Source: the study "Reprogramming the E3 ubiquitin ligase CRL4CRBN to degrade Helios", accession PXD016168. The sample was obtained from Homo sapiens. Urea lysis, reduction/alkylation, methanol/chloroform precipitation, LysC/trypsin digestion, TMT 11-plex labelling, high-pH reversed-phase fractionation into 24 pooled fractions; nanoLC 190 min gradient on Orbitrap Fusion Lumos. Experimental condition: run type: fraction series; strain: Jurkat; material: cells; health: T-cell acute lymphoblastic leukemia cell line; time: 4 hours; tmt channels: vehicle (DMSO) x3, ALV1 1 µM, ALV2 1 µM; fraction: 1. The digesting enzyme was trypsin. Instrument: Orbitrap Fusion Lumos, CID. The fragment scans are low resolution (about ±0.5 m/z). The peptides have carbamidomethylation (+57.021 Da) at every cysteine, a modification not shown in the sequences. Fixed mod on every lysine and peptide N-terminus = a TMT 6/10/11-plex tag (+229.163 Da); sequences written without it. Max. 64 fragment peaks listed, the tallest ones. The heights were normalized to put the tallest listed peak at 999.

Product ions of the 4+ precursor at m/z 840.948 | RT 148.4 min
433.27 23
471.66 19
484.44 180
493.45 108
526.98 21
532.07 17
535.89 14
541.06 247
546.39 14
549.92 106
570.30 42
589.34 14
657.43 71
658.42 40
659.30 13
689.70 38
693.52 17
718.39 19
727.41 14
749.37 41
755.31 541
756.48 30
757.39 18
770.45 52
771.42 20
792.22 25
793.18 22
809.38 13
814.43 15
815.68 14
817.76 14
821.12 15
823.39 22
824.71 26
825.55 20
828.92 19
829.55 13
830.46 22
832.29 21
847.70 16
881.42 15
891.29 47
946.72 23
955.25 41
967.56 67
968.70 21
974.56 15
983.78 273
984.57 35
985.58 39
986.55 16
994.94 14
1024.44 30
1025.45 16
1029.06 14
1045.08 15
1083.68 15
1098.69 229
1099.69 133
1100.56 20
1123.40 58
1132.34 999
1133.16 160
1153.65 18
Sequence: LVNTLNTIPSLGQSPGPVVVSNN(+0.98)SSAHGSQR
Reliability: 40%
Other candidates: LVNTLNTIPSLGQSPGPVVVSN(+0.98)NSSAHGSQR, probability 30%; LVNTLNTIPSLGQSPGPVVVSNNSSAHGSQ(+0.98)R, probability 15%
Too few site-determining ions to place the modification firmly.
Protein: Pogo transposable element with ZNF domain (POGZ, Q7Z3K3)
Protein positions: 320-350
Precursor neutral mass: 3359.763 Da
Assigned peaks under the best match:
493.45,b(7)^2+
549.92,b(8)^2+
657.43,b(4)
755.31,y(23)^3+
955.25,y(19)^2+
967.56,b(7)-H2O
968.70,b(7)-H2O 13C
983.78,y(20)^2+
985.58,b(7)
986.55,b(7) 13C
1098.69,b(8)
1099.69,b(8) 13C
1132.34,y(23)^2+